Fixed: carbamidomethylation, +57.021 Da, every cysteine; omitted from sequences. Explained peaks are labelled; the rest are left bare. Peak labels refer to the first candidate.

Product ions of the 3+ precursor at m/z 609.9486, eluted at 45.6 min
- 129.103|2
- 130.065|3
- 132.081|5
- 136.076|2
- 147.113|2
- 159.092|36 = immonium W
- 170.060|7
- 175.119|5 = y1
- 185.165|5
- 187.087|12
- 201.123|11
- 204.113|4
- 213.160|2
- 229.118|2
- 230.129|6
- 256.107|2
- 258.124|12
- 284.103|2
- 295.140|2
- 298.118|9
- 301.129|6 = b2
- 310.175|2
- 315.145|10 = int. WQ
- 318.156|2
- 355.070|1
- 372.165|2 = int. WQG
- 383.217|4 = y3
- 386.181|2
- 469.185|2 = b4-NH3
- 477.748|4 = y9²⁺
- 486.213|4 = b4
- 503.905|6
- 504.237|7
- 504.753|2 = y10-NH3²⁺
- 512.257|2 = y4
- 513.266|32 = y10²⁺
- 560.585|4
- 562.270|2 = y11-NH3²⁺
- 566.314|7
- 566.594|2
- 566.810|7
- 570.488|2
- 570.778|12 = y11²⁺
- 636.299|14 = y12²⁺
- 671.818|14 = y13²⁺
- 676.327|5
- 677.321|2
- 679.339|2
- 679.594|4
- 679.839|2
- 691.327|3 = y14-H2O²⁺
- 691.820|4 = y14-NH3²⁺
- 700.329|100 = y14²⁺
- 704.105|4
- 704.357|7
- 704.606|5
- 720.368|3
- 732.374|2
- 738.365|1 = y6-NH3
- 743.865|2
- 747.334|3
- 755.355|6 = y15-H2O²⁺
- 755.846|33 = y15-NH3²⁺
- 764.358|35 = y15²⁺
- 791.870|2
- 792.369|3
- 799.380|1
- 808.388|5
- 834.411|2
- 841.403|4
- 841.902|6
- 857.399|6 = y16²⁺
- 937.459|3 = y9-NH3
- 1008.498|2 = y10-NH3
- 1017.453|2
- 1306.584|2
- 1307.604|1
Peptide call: [+43.0058]-AWQGAMDAGAASREHAR [0.99]
Molecular formula: C74H114N28O25S | Theoretical neutral mass: 1826.8231 Da | Cleavages seen: 11 of 16 | From protein: Scaffold attachment factor B2 (SAFB2, Q14151) | Location: 861-877 | Protein's organism: Homo sapiens | Precursor neutral mass: 1826.824 Da | Residues the ladder does not order: G9-R13, H15-A16

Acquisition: Species: Homo sapiens. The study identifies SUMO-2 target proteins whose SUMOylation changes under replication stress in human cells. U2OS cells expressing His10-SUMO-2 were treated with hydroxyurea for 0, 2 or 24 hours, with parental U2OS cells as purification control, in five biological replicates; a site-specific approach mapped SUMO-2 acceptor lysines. Protease: trypsin. Which fragmentation method? HCD.